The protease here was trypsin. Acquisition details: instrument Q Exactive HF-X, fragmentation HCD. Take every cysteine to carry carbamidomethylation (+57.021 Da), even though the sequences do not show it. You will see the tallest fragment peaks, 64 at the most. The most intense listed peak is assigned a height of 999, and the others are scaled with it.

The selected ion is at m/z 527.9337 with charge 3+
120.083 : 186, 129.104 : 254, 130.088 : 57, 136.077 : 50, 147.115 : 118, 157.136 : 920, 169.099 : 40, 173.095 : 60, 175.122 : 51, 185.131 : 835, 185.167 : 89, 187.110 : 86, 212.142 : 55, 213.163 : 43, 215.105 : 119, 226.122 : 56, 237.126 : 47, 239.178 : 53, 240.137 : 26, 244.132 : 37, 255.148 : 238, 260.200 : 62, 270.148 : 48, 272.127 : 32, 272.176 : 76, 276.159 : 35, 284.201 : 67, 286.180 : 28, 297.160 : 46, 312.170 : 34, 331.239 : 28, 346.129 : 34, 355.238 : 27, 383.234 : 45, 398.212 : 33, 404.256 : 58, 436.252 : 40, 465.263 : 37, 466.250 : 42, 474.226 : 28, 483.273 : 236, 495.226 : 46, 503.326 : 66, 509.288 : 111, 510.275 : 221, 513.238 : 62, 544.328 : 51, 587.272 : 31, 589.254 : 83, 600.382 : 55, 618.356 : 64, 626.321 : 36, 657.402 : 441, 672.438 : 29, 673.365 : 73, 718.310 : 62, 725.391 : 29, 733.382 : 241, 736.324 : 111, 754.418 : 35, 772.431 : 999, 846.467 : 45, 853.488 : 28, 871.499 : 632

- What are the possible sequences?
  1. DKTEDFIDDVKEK 99%

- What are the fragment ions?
  120.083 imm(F) | 129.104 y1-H2O+ | 130.088 y1-NH3+ | 147.115 y1+ | 173.095 b3++ | 226.122 b2-H2O+ | 244.132 b2+ | 276.159 y2+ | 404.256 y3+ | 474.226 b4+ | 503.326 y4+ | 589.254 b5+ | 618.356 y5+ | 718.310 b6-H2O+ | 733.382 y6+ | 736.324 b6+ | 846.467 y7+
Probably co-isolated: ALVDGAPTAIK (2+), giving 185.131 b2+ | 260.200 y2+ | 284.201 b3+ | 331.239 y3+ | 600.382 y6+ | 657.402 y7+ | 725.391 b8+ | 772.431 y8+ | 871.499 y9+